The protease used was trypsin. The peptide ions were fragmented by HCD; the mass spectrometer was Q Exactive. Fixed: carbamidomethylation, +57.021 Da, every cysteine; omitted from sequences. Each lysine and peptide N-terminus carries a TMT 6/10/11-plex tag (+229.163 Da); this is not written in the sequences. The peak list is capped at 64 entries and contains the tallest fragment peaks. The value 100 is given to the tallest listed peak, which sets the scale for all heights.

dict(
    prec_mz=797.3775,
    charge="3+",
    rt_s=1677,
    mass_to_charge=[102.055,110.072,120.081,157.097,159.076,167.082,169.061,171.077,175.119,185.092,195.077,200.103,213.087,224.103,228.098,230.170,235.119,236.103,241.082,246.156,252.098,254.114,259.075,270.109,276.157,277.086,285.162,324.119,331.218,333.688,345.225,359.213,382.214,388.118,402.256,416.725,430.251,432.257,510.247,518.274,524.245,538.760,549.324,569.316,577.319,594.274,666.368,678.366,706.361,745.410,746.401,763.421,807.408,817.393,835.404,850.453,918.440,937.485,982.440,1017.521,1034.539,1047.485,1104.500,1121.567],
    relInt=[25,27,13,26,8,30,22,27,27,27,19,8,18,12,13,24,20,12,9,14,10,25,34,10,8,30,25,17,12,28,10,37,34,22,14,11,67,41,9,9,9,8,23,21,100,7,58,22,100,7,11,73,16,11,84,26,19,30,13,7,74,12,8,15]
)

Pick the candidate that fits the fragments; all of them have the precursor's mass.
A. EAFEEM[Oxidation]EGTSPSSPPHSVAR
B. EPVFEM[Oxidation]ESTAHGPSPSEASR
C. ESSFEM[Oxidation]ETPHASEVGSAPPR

Select A (EAFEEM[Oxidation]EGTSPSSPPHSVAR). Matched b and y fragment ions: 20 for A, 2 for B and 2 for C.

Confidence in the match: confident, 99%
Explained peaks: 102.055 -> immonium E; 110.072 -> immonium H; 120.081 -> immonium F; 157.097 -> internal SP-CO; 159.076 -> internal GT; 167.082 -> internal SP-H2O; 175.119 -> y1+; 185.092 -> internal SP; 230.170 -> tag ion; 235.119 -> internal PH; 246.156 -> y2+; 259.075 -> internal EM[Oxidation]-H2O; 276.157 -> y5-H2O++; 277.086 -> internal EM[Oxidation]; 285.162 -> y5++; 331.218 -> a1+; 333.688 -> y6++; 345.225 -> y3+; 359.213 -> b1+; 382.214 -> y7++; 402.256 -> a2+; 416.725 -> y8-H2O++; 430.251 -> b2+; 432.257 -> y4+; 518.274 -> internal PPHSV; 549.324 -> a3+; 569.316 -> y5+; 577.319 -> b3+; 666.368 -> y6+; 678.366 -> a4+; 706.361 -> b4+; 745.410 -> y7-H2O+; 746.401 -> y7-NH3+; 763.421 -> y7+; 807.408 -> a5+; 817.393 -> b5-H2O+; 835.404 -> b5+; 850.453 -> y8+; 918.440 -> b6-CH4SO+; 937.485 -> y9+; 982.440 -> b6+; 1017.521 -> y10-NH3+; 1034.539 -> y10+; 1047.485 -> b7-CH4SO+; 1104.500 -> b8-CH4SO+; 1121.567 -> y11+